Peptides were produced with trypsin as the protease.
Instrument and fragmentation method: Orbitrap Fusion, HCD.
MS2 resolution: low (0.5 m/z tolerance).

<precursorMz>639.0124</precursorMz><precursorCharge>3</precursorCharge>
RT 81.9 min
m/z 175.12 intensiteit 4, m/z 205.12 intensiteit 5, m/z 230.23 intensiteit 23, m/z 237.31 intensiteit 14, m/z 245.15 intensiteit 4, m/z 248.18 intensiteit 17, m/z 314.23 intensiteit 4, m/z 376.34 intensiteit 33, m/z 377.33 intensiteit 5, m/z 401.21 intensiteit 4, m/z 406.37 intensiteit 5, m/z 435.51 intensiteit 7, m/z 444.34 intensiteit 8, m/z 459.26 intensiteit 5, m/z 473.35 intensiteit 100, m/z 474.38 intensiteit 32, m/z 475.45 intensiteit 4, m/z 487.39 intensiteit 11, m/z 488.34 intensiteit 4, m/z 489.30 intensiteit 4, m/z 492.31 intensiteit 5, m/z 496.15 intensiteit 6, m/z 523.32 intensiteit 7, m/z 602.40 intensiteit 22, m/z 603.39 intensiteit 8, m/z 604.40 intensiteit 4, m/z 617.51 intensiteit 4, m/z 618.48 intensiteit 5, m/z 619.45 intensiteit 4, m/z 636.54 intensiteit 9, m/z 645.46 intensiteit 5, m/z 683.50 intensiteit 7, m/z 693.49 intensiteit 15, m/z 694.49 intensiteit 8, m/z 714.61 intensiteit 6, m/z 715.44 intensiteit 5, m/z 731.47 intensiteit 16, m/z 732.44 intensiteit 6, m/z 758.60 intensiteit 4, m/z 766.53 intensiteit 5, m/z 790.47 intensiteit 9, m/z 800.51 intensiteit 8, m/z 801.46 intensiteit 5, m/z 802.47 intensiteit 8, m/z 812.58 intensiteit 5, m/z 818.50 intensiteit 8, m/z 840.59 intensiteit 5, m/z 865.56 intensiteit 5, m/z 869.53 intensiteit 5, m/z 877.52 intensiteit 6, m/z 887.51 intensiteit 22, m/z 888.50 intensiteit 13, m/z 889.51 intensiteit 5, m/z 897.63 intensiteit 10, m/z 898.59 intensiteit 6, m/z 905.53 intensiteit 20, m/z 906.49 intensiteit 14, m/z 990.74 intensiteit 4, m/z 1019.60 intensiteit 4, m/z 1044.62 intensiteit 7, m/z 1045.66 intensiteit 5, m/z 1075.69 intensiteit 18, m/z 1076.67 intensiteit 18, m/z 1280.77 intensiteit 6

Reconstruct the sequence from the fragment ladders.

The neutral mass is 1914.015 Da for the 3+ precursor at m/z 639.0124.

The y series goes from the C-terminus, and its starting value is water plus a proton (19.018):
y1 376.34: +357.32 = K(+229.16)
y2 473.35: +97.01 = P
y3 636.54: +163.19 = Y
y4 693.49: +56.95 = G
y5 840.59: +147.10 = F
y6 897.63: +57.04 = G
The gap from the last y ion to the whole peptide (MH+) is 1017.39, which corresponds to a gap, left open

b series from the N-terminal end, starting value H+ (1.007):
b ion 487.39: +486.38 = maybe A + W, or C(+57.02) + P, or E + Q, or R + T, after taking off the terminal +229.16; order not shown
b ion 602.40: +115.01 = D
b ion 731.47: +129.07 = E
b ion 818.50: +87.03 = S
b ion 905.53: +87.03 = S
b ion 1075.69: +170.16 = maybe A + V, or G + L/I; order not shown

The complement of y 897.63 lies 112.87 from b 905.53: L/I

Partial sequence: [486.38]DESSLGFGYPK(+229.16). L stands for leucine or isoleucine, which have the same mass.

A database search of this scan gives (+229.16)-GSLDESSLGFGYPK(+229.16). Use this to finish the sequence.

(+229.16)-GSL accounts for the 486.38 gap (calc. 486.300).
Total: 1914.014 Da calculated, 1914.015 Da from the precursor.

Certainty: confident, 99%
Marked peaks:
237.31	y2++
376.34	y1
377.33	y1 13C
444.34	b7-H2O++
473.35	y2
474.38	y2 13C
487.39	b3
488.34	b3 13C
602.40	b4
603.39	b4 13C
618.48	y3-H2O
636.54	y3
693.49	y4
694.49	y4 13C
731.47	b5
732.44	b5 13C
790.47	a6
800.51	b6-H2O
801.46	b6-H2O 13C
818.50	b6
840.59	y5
887.51	b7-H2O
888.50	b7-H2O 13C
897.63	y6
898.59	y6 13C
905.53	b7
906.49	b7 13C
1075.69	b9